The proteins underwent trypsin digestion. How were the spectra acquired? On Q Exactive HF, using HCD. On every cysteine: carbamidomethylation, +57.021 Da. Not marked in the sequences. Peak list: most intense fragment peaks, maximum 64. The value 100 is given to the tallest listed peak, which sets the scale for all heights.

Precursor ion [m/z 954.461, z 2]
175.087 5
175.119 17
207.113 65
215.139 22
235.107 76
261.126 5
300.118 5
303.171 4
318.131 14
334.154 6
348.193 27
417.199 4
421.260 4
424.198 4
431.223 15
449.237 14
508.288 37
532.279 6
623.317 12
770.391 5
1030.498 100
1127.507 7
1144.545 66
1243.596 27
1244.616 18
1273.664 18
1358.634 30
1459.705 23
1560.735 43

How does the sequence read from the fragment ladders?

The precursor ion at m/z 954.461 carries charge 2+, so its neutral mass is 1906.907 Da.

y ladder (C-terminus first), start = water + proton (19.018):
y1 175.119: +156.101 = R
y3 421.260: +246.141 = tentatively F + V, order unknown
y4 508.288: +87.028 = S
y5 623.317: +115.029 = D
y6 770.391: +147.074 = F
y8 1030.498: +260.107 = tentatively L/I + M(+15.99), or P + Y, order unknown
y9 1144.545: +114.047 = N
y10 1243.596: +99.051 = V
y11 1358.634: +115.038 = D
y13 1560.735: +202.101 = a mass that would fit T + T
MH+ minus the last y ion: 347.18 = a stretch that the mass alone does not identify

b ladder as read from the N-terminus, with a proton (1.007) as the base:
b2 235.107: +234.100 = tentatively A + Y, or F + S, or H + P, order unknown
b3 348.193: +113.086 = L/I
b4 449.237: +101.044 = T

Given the precursor mass, the b ion at 449.237 and the y ion at 1358.634 break bonds that are 101.05 apart: T

What the steps support is <234.100>LTTDVN<260.107>FDS<246.141>R; they leave the rest open. L is written for L/I.

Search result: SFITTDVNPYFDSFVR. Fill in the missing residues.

Gap 234.100 -> SF (234.100)
Gap 260.107 -> PY (260.116)
Gap 246.141 -> FV (246.137)
Total: 1906.910 Da calculated, 1906.907 Da from the precursor.

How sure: 99%
Peak labels: y1 175.119, a2 207.113, internal IT 215.139, b2 235.107, internal TTD-H2O 300.118, internal TTD 318.131, b3 348.193, internal TTDV 417.199, y3 421.260, b4-H2O 431.223, b4 449.237, y4 508.288, b5-H2O 532.279, y5 623.317, y6 770.391, y8 1030.498, y9-NH3 1127.507, y9 1144.545, y10 1243.596, y11 1358.634, y12 1459.705, y13 1560.735